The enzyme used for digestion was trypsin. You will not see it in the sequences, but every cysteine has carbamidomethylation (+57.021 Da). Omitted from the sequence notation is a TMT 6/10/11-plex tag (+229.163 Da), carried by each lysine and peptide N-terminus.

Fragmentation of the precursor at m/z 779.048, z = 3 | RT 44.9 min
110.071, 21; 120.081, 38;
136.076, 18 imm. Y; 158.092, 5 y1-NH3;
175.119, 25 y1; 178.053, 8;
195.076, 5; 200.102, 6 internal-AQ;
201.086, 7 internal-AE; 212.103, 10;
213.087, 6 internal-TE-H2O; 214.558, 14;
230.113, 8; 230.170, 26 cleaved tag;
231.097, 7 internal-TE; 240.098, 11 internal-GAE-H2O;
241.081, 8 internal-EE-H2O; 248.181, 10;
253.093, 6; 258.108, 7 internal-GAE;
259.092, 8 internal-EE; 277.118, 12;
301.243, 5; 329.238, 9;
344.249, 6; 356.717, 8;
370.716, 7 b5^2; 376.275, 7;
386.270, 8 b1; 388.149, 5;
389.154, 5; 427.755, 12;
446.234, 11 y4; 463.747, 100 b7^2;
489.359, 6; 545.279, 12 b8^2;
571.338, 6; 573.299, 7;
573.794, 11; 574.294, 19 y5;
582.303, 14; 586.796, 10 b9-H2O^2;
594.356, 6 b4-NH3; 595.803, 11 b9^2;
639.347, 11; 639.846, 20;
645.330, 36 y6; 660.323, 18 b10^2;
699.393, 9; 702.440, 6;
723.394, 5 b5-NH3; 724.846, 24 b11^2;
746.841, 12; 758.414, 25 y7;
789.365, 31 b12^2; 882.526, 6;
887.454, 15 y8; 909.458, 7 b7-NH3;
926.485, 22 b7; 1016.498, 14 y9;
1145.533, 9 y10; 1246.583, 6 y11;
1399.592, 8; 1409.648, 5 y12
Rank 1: RPGAEADYTEEEIAQAAER (0.99)
PTMs: only the fixed ones
Molecular formula: C95[13C]4H156N27[15N]O37
Calculated monoisotopic mass: 2334.1291 Da
Precursor neutral mass: 2334.122 Da
Residues the ladder does not order: P2-E5, A6-D7, A16-E18